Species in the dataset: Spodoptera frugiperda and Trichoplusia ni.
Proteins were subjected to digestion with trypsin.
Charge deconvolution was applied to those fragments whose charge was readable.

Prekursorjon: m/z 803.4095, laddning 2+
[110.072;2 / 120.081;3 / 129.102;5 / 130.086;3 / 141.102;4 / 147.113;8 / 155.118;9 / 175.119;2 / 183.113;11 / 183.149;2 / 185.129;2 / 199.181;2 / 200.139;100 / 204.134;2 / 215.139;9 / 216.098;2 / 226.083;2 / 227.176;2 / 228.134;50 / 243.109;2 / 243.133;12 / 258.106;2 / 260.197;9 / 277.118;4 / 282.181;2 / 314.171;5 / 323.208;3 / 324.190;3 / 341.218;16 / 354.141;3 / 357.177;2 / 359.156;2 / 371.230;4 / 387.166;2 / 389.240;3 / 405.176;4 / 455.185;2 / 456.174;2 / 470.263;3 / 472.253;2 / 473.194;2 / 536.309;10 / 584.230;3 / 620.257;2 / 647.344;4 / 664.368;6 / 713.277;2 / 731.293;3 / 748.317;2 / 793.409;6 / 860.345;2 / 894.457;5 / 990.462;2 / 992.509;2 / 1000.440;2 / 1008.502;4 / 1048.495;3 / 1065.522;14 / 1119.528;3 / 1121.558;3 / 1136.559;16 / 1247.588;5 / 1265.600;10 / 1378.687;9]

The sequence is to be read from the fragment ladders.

Taking the precursor at m/z 803.4095 with its charge of 2+, we get a neutral mass of 1604.804 Da.

From the C-terminus, the y series, with water plus one proton (19.018) as its origin:
y1 147.113: +128.095 = K
y2 260.197: +113.084 = L/I
y3 389.240: +129.043 = E
y4 536.309: +147.069 = F
y5 664.368: +128.059 = Q
y6 793.409: +129.041 = E
y7 894.457: +101.048 = T
y8 1008.502: +114.045 = N
y9 1065.522: +57.020 = G
y10 1136.559: +71.037 = A
y11 1265.600: +129.041 = E
y12 1378.687: +113.087 = L/I
Mass difference, last y ion to MH+: 227.12 = perhaps A + R, or L/I + N, or Q + V (order unknown)

Reading from the N-terminal end, the b series starts at a proton (1.007):
b2 228.134: +227.127 = perhaps A + R, or L/I + N, or Q + V (order unknown)
b3 341.218: +113.084 = L/I
b4 470.263: +129.045 = E

These singly charged ions give only part of the sequence: [gap 227.127]LEAGNTEQFELK. Read L as L or I.

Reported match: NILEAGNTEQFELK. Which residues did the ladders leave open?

The gap of 227.127 is NI, calculated 227.127.
Its calculated mass is 1604.805 Da, and the precursor gives 1604.804.

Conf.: 0.99
Fragment matches: imm F at 120.081; y1-H2O at 129.102; y1-NH3 at 130.086; y1 at 147.113; int(IL-CO) at 199.181; a2 at 200.139; int(LE-CO) at 215.139; int(NT) at 216.098; int(IL) at 227.176; b2 at 228.134; int(AGN) at 243.109; int(LE) at 243.133; int(EQ) at 258.106; y2 at 260.197; int(FE) at 277.118; int(LEA) at 314.171; b3-H2O at 323.208; b3-NH3 at 324.190; b3 at 341.218; int(TEQ) at 359.156; y3-H2O at 371.230; int(EQF-H2O) at 387.166; y3 at 389.240; int(EQF) at 405.176; b4 at 470.263; y4 at 536.309; y5-NH3 at 647.344; y5 at 664.368; y6 at 793.409; y7 at 894.457; y8 at 1008.502; y9-NH3 at 1048.495; y9 at 1065.522; y10-NH3 at 1119.528; y10 at 1136.559; y11-H2O at 1247.588; y11 at 1265.600; y12 at 1378.687